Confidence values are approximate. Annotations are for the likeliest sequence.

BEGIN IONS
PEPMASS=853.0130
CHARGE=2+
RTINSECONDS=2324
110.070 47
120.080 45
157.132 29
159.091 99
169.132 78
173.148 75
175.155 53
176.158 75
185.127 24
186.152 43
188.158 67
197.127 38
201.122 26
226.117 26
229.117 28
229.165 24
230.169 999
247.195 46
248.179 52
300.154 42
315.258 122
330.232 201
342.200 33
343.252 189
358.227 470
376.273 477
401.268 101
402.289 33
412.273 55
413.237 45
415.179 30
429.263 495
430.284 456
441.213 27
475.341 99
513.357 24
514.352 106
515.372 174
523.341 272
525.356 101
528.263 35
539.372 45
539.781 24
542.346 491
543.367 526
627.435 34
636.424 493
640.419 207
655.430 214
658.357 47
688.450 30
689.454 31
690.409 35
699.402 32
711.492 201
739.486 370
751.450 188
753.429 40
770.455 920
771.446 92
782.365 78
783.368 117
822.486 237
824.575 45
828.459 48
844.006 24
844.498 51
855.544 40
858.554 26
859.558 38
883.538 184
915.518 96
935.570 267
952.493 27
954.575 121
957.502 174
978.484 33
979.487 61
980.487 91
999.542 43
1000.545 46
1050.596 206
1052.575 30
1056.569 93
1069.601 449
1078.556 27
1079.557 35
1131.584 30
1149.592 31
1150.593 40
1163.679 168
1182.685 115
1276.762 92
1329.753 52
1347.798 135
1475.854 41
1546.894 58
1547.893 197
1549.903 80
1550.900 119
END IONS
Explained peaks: 376.273 is y1 +K(tmt), 523.341 is y2 +F, 636.424 is y3 +L, 751.450 is y4 +D, 822.486 is y5 +A, 935.570 is y6 +I, 1050.596 is y7 +D, 1163.679 is y8 +L, 1276.762 is y9 +L, 1347.798 is y10 +A, 358.227 is b1 +(tmt)-Q, 429.263 is b2 +A, 542.346 is b3 +L, 655.430 is b4 +L, 770.455 is b5 +D, 883.538 is b6 +I, 954.575 is b7 +A, 1069.601 is b8 +D, 1182.685 is b9 +L, 1329.753 is b10 +F, 753.429 is b5-NH3, 1052.575 is b8-NH3, 330.232 is a1, 401.268 is a2, 514.352 is a3, 627.435 is a4, 855.544 is a6, 844.006 is parent-H2O++, 844.498 is parent-NH3++, 157.132 is int. AL-CO, 185.127 is int. AL, 201.122 is int. LD-CO, 229.117 is int. LD, 300.154 is int. DIA, 342.200 is int. LLD, 413.237 is int. ALLD, 415.179 is int. DIAD, 120.080 is Imm-F, 230.169 is tag ion
Match: (tmt)-QALLDIADLFK(tmt), 99%
Modifications: a TMT 6/10/11-plex tag on the N-terminus and a TMT 6/10/11-plex tag on K11 | Chemical formula: C74[13C]8H135N15[15N]2O21 | Theoretical neutral mass: 1704.0228 Da | Precursor mass error: -6.6 ppm | Share of listed intensity explained: 60% | Precursor neutral mass: 1704.011 Da | Residues the ladder does not order: none

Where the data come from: Enzymatic digestion was performed using trypsin. Fragmentation method: HCD.